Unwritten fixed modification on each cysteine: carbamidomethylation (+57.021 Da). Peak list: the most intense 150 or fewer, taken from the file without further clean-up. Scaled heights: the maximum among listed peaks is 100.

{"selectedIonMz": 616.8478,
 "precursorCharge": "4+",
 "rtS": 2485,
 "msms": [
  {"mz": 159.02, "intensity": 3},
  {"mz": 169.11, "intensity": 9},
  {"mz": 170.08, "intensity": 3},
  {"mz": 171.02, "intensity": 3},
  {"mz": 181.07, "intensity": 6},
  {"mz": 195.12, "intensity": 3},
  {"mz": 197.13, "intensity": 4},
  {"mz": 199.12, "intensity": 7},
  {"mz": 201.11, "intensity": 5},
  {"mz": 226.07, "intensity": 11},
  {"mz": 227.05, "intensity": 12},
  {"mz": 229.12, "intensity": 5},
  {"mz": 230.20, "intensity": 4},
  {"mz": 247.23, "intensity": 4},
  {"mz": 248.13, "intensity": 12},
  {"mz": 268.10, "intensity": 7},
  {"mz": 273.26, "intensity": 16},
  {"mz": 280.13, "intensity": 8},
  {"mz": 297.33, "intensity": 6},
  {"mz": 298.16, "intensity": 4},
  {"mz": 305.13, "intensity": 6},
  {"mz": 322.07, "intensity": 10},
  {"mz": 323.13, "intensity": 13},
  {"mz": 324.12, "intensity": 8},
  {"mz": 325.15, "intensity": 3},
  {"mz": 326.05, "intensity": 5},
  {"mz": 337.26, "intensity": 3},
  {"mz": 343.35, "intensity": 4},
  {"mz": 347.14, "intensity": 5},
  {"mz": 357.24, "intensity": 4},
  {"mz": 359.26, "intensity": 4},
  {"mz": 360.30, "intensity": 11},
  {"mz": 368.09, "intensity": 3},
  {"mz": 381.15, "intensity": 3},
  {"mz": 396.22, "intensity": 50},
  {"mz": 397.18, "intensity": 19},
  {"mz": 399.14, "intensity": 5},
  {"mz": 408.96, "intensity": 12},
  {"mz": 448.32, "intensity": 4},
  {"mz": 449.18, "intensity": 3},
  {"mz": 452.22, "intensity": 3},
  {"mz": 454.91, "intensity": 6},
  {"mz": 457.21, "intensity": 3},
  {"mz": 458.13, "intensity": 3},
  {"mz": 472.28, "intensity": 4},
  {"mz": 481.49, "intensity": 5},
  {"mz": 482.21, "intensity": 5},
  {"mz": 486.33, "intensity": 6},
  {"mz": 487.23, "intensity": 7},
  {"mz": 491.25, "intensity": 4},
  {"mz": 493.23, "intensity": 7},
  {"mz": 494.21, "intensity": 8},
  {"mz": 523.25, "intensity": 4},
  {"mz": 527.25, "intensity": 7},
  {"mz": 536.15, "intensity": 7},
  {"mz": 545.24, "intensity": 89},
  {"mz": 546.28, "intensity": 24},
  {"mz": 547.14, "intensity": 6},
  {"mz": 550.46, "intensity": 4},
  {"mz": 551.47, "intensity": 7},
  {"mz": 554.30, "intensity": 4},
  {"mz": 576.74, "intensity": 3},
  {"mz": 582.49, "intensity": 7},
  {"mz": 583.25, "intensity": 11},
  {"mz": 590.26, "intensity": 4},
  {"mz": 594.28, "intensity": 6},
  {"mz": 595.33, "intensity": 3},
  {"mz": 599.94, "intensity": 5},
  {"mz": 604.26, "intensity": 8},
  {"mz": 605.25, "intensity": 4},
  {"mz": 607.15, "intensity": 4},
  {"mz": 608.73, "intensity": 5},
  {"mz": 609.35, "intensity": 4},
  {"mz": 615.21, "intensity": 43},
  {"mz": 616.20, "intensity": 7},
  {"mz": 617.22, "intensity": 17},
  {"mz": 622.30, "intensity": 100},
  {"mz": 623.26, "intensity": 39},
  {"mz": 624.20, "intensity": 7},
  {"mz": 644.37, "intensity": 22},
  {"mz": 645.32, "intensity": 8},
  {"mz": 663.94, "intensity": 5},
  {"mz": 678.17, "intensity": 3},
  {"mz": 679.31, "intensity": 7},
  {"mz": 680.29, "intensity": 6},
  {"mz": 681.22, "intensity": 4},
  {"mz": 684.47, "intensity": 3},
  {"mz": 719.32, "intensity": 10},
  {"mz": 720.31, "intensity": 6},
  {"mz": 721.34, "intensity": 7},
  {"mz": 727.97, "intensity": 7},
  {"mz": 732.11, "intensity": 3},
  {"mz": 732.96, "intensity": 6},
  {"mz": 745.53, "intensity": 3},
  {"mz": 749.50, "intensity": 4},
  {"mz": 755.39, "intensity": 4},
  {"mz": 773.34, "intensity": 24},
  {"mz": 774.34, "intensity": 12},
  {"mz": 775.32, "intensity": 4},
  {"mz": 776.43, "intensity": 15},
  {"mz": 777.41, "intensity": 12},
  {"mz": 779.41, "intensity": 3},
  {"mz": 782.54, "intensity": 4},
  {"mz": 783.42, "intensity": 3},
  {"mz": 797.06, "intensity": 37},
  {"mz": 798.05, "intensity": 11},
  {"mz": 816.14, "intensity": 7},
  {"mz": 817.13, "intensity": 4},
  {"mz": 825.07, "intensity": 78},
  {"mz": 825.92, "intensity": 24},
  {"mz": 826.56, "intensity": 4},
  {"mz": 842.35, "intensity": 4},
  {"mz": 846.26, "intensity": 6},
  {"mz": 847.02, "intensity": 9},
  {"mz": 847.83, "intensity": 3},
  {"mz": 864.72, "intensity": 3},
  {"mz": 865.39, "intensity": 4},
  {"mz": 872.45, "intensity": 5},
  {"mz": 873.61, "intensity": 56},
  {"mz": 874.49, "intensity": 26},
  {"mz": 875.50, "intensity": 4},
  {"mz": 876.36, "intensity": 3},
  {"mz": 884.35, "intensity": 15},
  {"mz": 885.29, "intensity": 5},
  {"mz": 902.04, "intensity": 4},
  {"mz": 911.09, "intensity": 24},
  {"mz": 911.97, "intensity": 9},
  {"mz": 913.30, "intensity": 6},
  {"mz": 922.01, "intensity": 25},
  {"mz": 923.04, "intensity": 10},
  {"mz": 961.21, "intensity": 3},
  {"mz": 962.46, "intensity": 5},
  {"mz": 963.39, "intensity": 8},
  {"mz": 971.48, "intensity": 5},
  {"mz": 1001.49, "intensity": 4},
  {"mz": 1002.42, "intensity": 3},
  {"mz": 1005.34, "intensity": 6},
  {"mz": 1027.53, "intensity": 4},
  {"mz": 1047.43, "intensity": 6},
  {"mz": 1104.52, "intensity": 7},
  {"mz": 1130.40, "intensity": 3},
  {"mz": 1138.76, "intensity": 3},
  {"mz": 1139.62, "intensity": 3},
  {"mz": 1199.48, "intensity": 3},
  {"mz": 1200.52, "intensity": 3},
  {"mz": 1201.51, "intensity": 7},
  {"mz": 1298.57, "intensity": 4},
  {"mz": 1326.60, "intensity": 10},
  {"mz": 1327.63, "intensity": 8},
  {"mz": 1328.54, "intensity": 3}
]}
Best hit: KPAVPEPPPPKPVEEVEVPTVTK - 99%
PTMs: none; Intensity explained: 53%; Backbone bonds with an ion: 16 of 22; Precursor neutral mass: 2463.362 Da
Labelled peaks:
226.07 b2
248.13 y2
273.26 y5++
280.13 b3-NH3
323.13 y6++
347.14 y3
360.30 b7++
396.22 b4
397.18 b4 iso1
408.96 b8++
448.32 y4
493.23 b5
527.25 y5-H2O
545.24 y5
546.28 y5 iso1
604.26 b6-H2O
622.30 b6
623.26 b6 iso1
644.37 y6
645.32 y6 iso1
719.32 b7
755.39 y7-H2O
773.34 y7
774.34 y7 iso1
776.43 y14++
797.06 b15++
825.07 y15++
872.45 y8
873.61 y16++
911.09 b17++
922.01 y17++
1001.49 y9
1002.42 y9 iso1
1326.60 y12
1327.63 y12 iso1

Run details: The biological source of the sample is Homo sapiens. Sample conditions: material: skeletal muscle biopsy; clinical group: healthy (no neuromuscular disorder); extract: whole tissue protein lysate, tryptic digest. Digestion of the proteins employed trypsin. Fragment spectra were generated by HCD and measured on Orbitrap Fusion Lumos. Low-resolution MS/MS; allow 0.5 m/z on fragment masses.